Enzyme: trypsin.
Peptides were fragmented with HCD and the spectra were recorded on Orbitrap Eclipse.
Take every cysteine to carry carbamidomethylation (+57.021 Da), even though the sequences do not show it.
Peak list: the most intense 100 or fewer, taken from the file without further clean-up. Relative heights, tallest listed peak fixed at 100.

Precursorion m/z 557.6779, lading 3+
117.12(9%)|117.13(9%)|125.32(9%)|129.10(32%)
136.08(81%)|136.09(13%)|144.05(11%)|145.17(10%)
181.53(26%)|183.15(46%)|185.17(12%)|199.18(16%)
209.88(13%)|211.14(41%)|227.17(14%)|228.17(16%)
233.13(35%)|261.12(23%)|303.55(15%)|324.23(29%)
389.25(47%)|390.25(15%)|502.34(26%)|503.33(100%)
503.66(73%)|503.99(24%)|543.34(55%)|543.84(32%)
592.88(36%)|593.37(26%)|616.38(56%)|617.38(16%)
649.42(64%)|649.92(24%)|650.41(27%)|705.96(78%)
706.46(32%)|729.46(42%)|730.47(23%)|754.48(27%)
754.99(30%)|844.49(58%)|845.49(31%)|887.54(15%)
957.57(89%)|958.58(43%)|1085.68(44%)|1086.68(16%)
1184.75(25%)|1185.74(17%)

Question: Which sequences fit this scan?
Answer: YPLIVKIDLNLLTR (prob. 99%)

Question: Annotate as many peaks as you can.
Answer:
y13+++	503.33
y8	957.57
immonium Y	136.08
y12++	705.96
y13+++ isotope	503.66
y11++	649.42
y7	844.49
y5	616.38
y9++	543.34
y3	389.25
internal-PL-CO	183.15
y9	1085.68
y8 isotope	958.58
y6	729.46
internal-PL	211.14
y10++	592.88
a2	233.13
y12++ isotope	706.46
y9++ isotope	543.84
y13++ isotope	754.99
internal-PLI	324.23
y13++	754.48
y11++ 2nd isotope	650.41
y4	502.34
y10	1184.75
y11++ isotope	649.92
y6 isotope	730.47
b2	261.12
y10 isotope	1185.74
internal-VK	228.17
y9 isotope	1086.68
internal-LI-CO	199.18
y5 isotope	617.38
y3 isotope	390.25
internal-LI	227.17